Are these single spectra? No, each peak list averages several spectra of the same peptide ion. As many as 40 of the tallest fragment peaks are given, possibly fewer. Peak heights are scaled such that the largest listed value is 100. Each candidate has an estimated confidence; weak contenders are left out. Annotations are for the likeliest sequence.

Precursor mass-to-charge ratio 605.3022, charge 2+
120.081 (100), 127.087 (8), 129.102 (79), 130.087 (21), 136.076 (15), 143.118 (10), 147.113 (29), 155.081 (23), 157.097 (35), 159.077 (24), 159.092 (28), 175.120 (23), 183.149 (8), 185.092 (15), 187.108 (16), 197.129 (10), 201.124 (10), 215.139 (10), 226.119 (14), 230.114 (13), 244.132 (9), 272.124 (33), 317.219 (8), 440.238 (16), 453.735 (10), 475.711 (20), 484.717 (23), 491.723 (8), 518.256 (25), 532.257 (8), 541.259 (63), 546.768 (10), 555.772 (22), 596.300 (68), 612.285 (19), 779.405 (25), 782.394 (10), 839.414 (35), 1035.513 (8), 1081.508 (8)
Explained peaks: 175.120 -> y1 +R, 440.238 -> y4 +AHG, 612.285 -> y6 +GD, 782.394 -> y8 +GI, 839.414 -> y9 +G, 157.097 -> b2 +GV, 272.124 -> b3 +D, 518.256 -> b12++, 129.102 -> a2, 244.132 -> a3, 596.300 -> precursor-H2O++
Assignment: GVDVGGIGDAHGR
Match probability: 99%
Mods: none; Chemical formula: C49H80N18O18; Cleavages seen: 7 of 12; Source protein: Nitrite reductase (NADH) large subunit (nirB, P08201); Location: 327-339; Taxon: Escherichia coli; Residues the ladder does not order: G1-V2, G6-I7, G8-D9, A10-G12

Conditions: Derived from Escherichia coli. Fragmentation by HCD.